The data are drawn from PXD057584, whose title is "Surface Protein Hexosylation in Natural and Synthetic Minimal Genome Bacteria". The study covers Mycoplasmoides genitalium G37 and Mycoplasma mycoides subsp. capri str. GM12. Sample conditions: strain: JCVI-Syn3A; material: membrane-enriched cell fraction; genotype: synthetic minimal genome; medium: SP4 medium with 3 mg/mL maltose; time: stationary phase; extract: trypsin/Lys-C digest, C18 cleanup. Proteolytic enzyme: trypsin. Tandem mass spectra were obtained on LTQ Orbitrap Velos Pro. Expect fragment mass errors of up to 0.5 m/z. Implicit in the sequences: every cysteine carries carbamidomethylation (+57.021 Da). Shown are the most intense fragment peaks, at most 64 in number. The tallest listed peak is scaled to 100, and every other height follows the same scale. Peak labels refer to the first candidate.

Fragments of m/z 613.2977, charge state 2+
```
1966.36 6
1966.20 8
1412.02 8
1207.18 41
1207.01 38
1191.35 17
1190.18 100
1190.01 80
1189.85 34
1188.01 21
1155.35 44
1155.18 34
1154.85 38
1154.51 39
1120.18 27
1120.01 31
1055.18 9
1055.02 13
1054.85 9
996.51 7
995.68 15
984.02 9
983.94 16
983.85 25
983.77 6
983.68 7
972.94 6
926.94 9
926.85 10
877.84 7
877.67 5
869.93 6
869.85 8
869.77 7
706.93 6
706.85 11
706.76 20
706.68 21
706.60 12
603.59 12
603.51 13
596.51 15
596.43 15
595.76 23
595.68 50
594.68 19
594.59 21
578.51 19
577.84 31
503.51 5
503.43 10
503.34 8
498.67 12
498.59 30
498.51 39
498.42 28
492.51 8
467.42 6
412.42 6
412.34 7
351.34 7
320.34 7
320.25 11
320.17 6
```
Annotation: 706.68 (y_6) | 869.85 (y_7 +Y) | 926.85 (y_8 +G) | 983.85 (y_9 +G) | 1055.02 (y_10 +A) | 503.43 (b_6-NH3) | 603.51 (b_7-H2O)
Match: GNAGGYTIM(ox)TPK (good)
Formula: C52H84N14O18S | Theoretical neutral mass: 1224.5809 Da | Explained intensity: 8% | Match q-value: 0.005 | Protein match: ATP-dependent zinc metalloprotease FtsH (ftsH, A0AAE2EIY8) | Protein positions: 456-467 | Observed mass: 1224.581 Da